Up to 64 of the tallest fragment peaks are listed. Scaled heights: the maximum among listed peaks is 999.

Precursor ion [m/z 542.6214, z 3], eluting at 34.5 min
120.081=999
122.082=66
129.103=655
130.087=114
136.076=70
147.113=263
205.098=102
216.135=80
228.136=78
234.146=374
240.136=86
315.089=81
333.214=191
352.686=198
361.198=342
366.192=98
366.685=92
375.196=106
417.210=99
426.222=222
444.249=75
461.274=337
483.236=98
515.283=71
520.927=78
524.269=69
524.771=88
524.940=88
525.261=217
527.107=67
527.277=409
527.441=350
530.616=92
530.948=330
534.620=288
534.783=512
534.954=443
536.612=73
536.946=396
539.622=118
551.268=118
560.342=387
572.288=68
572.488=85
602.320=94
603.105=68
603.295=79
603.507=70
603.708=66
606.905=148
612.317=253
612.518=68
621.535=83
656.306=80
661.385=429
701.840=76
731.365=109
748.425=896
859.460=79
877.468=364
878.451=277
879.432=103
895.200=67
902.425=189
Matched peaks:
m/z 120.081: F immonium
m/z 129.103: y1-H2O
m/z 130.087: y1-NH3
m/z 147.113: y1
m/z 216.135: y2-H2O
m/z 228.136: int. VQ
m/z 234.146: y2
m/z 240.136: b2-H2O
m/z 333.214: y3
m/z 366.192: b6-H2O++
m/z 366.685: b6-NH3++
m/z 375.196: b6++
m/z 444.249: y4-NH3
m/z 461.274: y4
m/z 483.236: b8++
m/z 536.612: parent-H2O+++
m/z 536.946: parent-NH3+++
m/z 560.342: y5
m/z 602.320: b5
m/z 661.385: y6
m/z 748.425: y7
m/z 859.460: y8-H2O
m/z 877.468: y8
Likeliest peptide: KEKDTFESTVQVSK (confidence 0.99)
Modified residues: none
Molecular formula: C70H116N18O26
From protein: Phosphatidylinositol-3,5-bisphosphate 3-phosphatase MTMR14 (MTMR14, Q8NCE2)
Species: Homo sapiens
Residues whose order the peaks leave open: K1-T5

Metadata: The sample is from Homo sapiens. Precursors were fragmented using HCD.